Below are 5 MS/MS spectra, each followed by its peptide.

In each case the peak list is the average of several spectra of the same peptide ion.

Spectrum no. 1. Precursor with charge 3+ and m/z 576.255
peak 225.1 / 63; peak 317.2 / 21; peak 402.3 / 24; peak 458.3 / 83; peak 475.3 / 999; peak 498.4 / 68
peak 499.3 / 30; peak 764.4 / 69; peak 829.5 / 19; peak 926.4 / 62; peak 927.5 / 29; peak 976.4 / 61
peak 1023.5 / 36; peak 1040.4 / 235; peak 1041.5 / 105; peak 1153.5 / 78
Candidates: {"FESHYM(+15.99)DNLVGNER": "very likely"}
Elemental formula: C73H107N21O26S
Fragment annotation:
peak 225.1 / 63 [none]; peak 317.2 / 21 [none]; peak 402.3 / 24 [none]; peak 458.3 / 83 [y(4)-NH3]; peak 475.3 / 999 [y(4)]; peak 498.4 / 68 [none]
peak 499.3 / 30 [none]; peak 764.4 / 69 [none]; peak 829.5 / 19 [none]; peak 926.4 / 62 [b(7)]; peak 927.5 / 29 [b(7) 13C]; peak 976.4 / 61 [none]
peak 1023.5 / 36 [b(8)-NH3]; peak 1040.4 / 235 [b(8)]; peak 1041.5 / 105 [b(8) 13C]; peak 1153.5 / 78 [b(9)]

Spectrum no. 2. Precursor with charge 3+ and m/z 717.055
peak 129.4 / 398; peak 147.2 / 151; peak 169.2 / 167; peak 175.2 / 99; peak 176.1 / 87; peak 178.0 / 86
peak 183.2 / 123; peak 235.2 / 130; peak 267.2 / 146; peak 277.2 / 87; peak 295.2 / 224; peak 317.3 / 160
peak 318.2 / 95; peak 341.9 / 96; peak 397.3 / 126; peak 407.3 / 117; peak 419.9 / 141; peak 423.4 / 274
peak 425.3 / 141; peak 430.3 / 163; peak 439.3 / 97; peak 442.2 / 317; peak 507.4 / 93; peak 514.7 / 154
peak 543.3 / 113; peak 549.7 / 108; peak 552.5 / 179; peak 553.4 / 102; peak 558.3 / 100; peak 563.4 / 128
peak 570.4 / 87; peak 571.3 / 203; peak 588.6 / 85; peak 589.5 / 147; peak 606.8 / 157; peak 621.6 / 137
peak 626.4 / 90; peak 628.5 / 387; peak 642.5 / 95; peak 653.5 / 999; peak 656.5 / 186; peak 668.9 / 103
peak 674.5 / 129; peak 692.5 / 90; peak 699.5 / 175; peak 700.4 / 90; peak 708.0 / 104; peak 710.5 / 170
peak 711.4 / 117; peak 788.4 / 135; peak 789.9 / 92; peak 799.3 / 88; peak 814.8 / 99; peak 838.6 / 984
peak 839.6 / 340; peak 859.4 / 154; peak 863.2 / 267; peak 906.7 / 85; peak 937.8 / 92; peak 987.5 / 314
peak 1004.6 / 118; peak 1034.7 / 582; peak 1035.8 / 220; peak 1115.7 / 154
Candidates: {"GTEHPHEAQKPVPLPIRDK": "near certain"}
Elemental formula: C95H153N29O28
Fragment annotation:
peak 129.4 / 398 [none]; peak 147.2 / 151 [y(1)]; peak 169.2 / 167 [none]; peak 175.2 / 99 [none]; peak 176.1 / 87 [none]; peak 178.0 / 86 [none]
peak 183.2 / 123 [none]; peak 235.2 / 130 [none]; peak 267.2 / 146 [none]; peak 277.2 / 87 [none]; peak 295.2 / 224 [none]; peak 317.3 / 160 [none]
peak 318.2 / 95 [none]; peak 341.9 / 96 [none]; peak 397.3 / 126 [a(4)]; peak 407.3 / 117 [none]; peak 419.9 / 141 [y(7)++]; peak 423.4 / 274 [none]
peak 425.3 / 141 [b(4)]; peak 430.3 / 163 [b(8)++]; peak 439.3 / 97 [none]; peak 442.2 / 317 [none]; peak 507.4 / 93 [none]; peak 514.7 / 154 [none]
peak 543.3 / 113 [none]; peak 549.7 / 108 [none]; peak 552.5 / 179 [none]; peak 553.4 / 102 [none]; peak 558.3 / 100 [b(10)++]; peak 563.4 / 128 [none]
peak 570.4 / 87 [none]; peak 571.3 / 203 [none]; peak 588.6 / 85 [none]; peak 589.5 / 147 [none]; peak 606.8 / 157 [b(11)++]; peak 621.6 / 137 [none]
peak 626.4 / 90 [none]; peak 628.5 / 387 [y(5)]; peak 642.5 / 95 [none]; peak 653.5 / 999 [none]; peak 656.5 / 186 [b(12)++]; peak 668.9 / 103 [none]
peak 674.5 / 129 [none]; peak 692.5 / 90 [none]; peak 699.5 / 175 [none]; peak 700.4 / 90 [none]; peak 708.0 / 104 [none]; peak 710.5 / 170 [none]
peak 711.4 / 117 [none]; peak 788.4 / 135 [b(7)]; peak 789.9 / 92 [none]; peak 799.3 / 88 [none]; peak 814.8 / 99 [y(14)++]; peak 838.6 / 984 [y(7)]
peak 839.6 / 340 [y(7) 13C]; peak 859.4 / 154 [b(8)]; peak 863.2 / 267 [y(15)++]; peak 906.7 / 85 [none]; peak 937.8 / 92 [y(8)]; peak 987.5 / 314 [b(9)]
peak 1004.6 / 118 [none]; peak 1034.7 / 582 [y(9)]; peak 1035.8 / 220 [y(9) 13C]; peak 1115.7 / 154 [b(10)]

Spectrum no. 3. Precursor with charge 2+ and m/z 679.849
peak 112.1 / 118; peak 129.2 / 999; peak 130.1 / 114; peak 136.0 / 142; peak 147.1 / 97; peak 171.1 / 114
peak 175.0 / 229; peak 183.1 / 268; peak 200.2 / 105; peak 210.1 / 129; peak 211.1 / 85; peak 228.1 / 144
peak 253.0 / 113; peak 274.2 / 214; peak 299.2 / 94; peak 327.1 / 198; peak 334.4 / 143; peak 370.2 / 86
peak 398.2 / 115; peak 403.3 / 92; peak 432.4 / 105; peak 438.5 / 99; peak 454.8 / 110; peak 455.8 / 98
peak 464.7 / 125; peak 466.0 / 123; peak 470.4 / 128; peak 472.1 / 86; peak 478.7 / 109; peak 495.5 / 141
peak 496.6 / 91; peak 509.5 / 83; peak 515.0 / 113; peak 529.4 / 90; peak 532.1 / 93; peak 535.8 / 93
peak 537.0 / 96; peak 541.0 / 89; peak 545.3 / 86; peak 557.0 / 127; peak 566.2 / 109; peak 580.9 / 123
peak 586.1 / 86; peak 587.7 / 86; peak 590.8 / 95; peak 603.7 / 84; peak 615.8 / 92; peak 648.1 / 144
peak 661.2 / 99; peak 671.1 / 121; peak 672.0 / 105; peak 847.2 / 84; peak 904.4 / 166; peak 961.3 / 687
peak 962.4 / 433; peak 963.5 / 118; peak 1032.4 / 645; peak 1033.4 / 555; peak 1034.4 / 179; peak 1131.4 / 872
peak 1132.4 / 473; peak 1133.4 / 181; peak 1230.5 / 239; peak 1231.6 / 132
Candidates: {"KVVAGGGEEEEVR": "near certain"}
Elemental formula: C56H95N17O22
Fragment annotation:
peak 112.1 / 118 [none]; peak 129.2 / 999 [none]; peak 130.1 / 114 [none]; peak 136.0 / 142 [none]; peak 147.1 / 97 [none]; peak 171.1 / 114 [none]
peak 175.0 / 229 [y(1)]; peak 183.1 / 268 [none]; peak 200.2 / 105 [a(2)]; peak 210.1 / 129 [b(2)-H2O]; peak 211.1 / 85 [none]; peak 228.1 / 144 [b(2)]
peak 253.0 / 113 [none]; peak 274.2 / 214 [y(2)]; peak 299.2 / 94 [a(3)]; peak 327.1 / 198 [b(3)]; peak 334.4 / 143 [none]; peak 370.2 / 86 [a(4)]
peak 398.2 / 115 [b(4)]; peak 403.3 / 92 [none]; peak 432.4 / 105 [none]; peak 438.5 / 99 [none]; peak 454.8 / 110 [none]; peak 455.8 / 98 [none]
peak 464.7 / 125 [none]; peak 466.0 / 123 [none]; peak 470.4 / 128 [none]; peak 472.1 / 86 [none]; peak 478.7 / 109 [none]; peak 495.5 / 141 [none]
peak 496.6 / 91 [none]; peak 509.5 / 83 [none]; peak 515.0 / 113 [none]; peak 529.4 / 90 [none]; peak 532.1 / 93 [y(4)]; peak 535.8 / 93 [none]
peak 537.0 / 96 [none]; peak 541.0 / 89 [none]; peak 545.3 / 86 [none]; peak 557.0 / 127 [none]; peak 566.2 / 109 [y(11)++]; peak 580.9 / 123 [none]
peak 586.1 / 86 [none]; peak 587.7 / 86 [none]; peak 590.8 / 95 [none]; peak 603.7 / 84 [none]; peak 615.8 / 92 [y(12)++]; peak 648.1 / 144 [none]
peak 661.2 / 99 [y(5)]; peak 671.1 / 121 [none]; peak 672.0 / 105 [none]; peak 847.2 / 84 [y(7)]; peak 904.4 / 166 [y(8)]; peak 961.3 / 687 [y(9)]
peak 962.4 / 433 [y(9) 13C]; peak 963.5 / 118 [none]; peak 1032.4 / 645 [y(10)]; peak 1033.4 / 555 [none]; peak 1034.4 / 179 [none]; peak 1131.4 / 872 [y(11)]
peak 1132.4 / 473 [y(11) 13C]; peak 1133.4 / 181 [none]; peak 1230.5 / 239 [y(12)]; peak 1231.6 / 132 [y(12) 13C]

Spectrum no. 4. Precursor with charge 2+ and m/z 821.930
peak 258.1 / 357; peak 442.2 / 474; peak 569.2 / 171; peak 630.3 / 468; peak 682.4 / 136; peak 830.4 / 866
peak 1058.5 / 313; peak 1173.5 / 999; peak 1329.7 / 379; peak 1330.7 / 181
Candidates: {"LAEGVDDLSLDIPSAK": "very likely"}
Elemental formula: C71H119N17O27
Fragment annotation:
peak 258.1 / 357 [none]; peak 442.2 / 474 [a(5)]; peak 569.2 / 171 [none]; peak 630.3 / 468 [y(6)]; peak 682.4 / 136 [b(7)-H2O]; peak 830.4 / 866 [y(8)]
peak 1058.5 / 313 [y(10)]; peak 1173.5 / 999 [y(11)]; peak 1329.7 / 379 [y(13)]; peak 1330.7 / 181 [y(13) 13C]

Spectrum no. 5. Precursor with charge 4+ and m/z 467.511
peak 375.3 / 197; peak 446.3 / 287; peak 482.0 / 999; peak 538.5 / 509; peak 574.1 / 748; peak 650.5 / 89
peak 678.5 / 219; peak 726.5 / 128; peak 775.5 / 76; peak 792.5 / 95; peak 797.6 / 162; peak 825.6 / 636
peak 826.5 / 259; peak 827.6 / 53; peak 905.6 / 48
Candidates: {"FDRPPLVHLAFQALDK": "very likely"}
Elemental formula: C88H135N23O22
Fragment annotation:
peak 375.3 / 197 [y(3)]; peak 446.3 / 287 [y(4)]; peak 482.0 / 999 [b(8)++]; peak 538.5 / 509 [b(9)++]; peak 574.1 / 748 [b(10)++]; peak 650.5 / 89 [none]
peak 678.5 / 219 [none]; peak 726.5 / 128 [b(6)]; peak 775.5 / 76 [y(7)-NH3]; peak 792.5 / 95 [y(7)]; peak 797.6 / 162 [a(7)]; peak 825.6 / 636 [b(7)]
peak 826.5 / 259 [b(7) 13C]; peak 827.6 / 53 [none]; peak 905.6 / 48 [y(8)]

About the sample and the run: The sample was sourced from Zea mays. The method of fragmentation was HCD. Expect fragment mass errors of up to 0.5 m/z.